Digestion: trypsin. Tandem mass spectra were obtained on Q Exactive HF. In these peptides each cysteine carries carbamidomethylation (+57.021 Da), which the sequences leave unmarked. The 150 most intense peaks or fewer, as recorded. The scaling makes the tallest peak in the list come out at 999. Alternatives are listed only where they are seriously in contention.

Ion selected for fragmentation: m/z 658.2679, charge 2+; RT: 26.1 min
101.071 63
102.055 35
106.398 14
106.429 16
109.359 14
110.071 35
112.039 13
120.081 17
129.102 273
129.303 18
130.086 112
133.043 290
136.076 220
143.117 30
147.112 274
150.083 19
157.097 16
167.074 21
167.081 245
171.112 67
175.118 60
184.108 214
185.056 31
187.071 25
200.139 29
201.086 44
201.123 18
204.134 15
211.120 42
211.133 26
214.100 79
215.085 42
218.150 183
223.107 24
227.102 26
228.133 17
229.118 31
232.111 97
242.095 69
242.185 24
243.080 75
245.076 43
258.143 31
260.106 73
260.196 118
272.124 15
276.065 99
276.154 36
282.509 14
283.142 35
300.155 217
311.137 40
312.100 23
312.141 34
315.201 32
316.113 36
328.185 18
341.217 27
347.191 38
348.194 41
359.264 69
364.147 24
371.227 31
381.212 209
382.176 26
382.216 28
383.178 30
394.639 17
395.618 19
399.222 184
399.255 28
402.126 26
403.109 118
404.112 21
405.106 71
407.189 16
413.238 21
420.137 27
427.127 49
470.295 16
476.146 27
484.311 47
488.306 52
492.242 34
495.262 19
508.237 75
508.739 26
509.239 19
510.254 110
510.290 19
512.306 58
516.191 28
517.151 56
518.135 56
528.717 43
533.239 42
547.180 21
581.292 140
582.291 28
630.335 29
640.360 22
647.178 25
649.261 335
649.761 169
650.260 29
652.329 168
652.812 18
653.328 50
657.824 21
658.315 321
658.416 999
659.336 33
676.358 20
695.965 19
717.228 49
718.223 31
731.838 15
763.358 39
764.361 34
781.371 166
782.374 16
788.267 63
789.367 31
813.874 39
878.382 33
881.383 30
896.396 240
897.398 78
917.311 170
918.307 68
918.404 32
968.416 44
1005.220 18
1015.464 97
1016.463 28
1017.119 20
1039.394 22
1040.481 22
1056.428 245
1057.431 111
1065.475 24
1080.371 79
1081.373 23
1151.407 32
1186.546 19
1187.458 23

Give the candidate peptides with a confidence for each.
QMCDEAAEYAK (0.99)

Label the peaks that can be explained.
mz,ion
147.112,y1+
218.150,y2+
381.212,y3+
510.254,y4+
581.292,y5+
652.329,y6+
781.371,y7+
896.396,y8+
1056.428,y9+
528.717,y9++
1187.458,y10+
260.106,b2+
420.137,b3+
129.102,y1-H2O+
130.086,y1-NH3+
200.139,y2-H2O+
201.123,y2-NH3+
492.242,y4-H2O+
763.358,y7-H2O+
878.382,y8-H2O+
1039.394,y9-NH3+
242.095,b2-H2O+
243.080,b2-NH3+
402.126,b3-H2O+
403.109,b3-NH3+
517.151,b4-H2O+
518.135,b4-NH3+
647.178,b5-NH3+
717.228,b6-H2O+
788.267,b7-H2O+
917.311,b8-H2O+
1080.371,b9-H2O+
1151.407,b10-H2O+
101.071,a1+
232.111,a2+
649.261,precursor-H2O++
201.086,int(EA)
245.076,int(DE)
272.124,int(EAA)
276.065,int(CD)
316.113,int(DEA)
364.147,int(AEY)
405.106,int(CDE)
476.146,int(CDEA)
102.055,immonium E
133.043,immonium C(cam)
136.076,immonium Y
382.216,y3+ 13C
404.112,b3-NH3+ 13C
582.291,y5+ 13C
649.761,precursor-H2O++ 13C
650.260,precursor-H2O++ 13C2
653.328,y6+ 13C
764.361,y7-H2O+ 13C
782.374,y7+ 13C
897.398,y8+ 13C
918.307,b8-H2O+ 13C
1057.431,y9+ 13C
1081.373,b9-H2O+ 13C

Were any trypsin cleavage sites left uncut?
None.